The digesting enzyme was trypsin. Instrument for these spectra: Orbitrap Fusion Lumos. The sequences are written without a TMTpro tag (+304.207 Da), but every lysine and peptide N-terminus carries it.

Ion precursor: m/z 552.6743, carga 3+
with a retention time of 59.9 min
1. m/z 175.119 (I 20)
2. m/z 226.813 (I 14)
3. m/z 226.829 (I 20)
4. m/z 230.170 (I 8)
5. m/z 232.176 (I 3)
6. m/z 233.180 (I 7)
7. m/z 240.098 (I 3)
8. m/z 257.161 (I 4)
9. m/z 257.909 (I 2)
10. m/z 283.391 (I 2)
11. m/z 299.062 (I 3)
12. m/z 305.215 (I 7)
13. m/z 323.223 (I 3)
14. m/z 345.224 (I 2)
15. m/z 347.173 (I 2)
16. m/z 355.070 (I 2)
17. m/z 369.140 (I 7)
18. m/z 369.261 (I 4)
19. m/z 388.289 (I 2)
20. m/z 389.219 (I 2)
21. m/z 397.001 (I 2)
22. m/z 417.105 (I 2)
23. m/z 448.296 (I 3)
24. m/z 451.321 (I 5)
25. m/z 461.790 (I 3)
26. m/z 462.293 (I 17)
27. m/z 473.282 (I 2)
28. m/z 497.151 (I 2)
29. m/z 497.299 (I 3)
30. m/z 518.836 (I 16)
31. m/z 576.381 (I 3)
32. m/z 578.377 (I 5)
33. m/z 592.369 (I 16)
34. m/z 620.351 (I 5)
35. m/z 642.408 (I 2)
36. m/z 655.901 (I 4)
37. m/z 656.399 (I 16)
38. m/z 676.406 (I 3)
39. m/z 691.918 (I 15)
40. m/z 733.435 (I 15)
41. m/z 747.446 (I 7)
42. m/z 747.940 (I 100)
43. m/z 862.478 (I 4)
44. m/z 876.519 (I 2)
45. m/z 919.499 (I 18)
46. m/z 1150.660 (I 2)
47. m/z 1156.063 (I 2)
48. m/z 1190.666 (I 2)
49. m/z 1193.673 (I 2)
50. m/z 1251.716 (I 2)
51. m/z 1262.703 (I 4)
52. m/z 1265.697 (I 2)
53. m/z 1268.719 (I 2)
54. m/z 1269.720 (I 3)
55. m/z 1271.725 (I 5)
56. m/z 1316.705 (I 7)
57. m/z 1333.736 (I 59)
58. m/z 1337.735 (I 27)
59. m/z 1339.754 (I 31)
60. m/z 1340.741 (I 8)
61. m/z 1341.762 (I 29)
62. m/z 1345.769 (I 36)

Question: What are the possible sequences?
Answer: KGELFQAVR
Assignment confidence: firm

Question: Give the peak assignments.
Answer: y1 at 175.119; y2-NH3 at 257.161; intact tag at 305.215; y3 at 345.224; internal FQA at 347.173; b1++ at 369.261; internal LFQ at 389.219; b3++ at 462.293; y4 at 473.282; b4++ at 518.836; b5++ at 592.369; y5 at 620.351; b6++ at 656.399; b7++ at 691.918; y6 at 733.435; y7 at 862.478; y8 at 919.499

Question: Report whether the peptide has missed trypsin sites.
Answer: 1, located after K1.

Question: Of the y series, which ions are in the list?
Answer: y1, y3, y4, y5, y6, y7 and y8.

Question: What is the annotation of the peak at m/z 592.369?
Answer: What appears at m/z 592.369 is b5++, namely the first 5 residues (KGELF), charge 2+.

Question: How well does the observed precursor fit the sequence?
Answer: The m/z should be 552.6745 in theory, so the error is -0.3 ppm.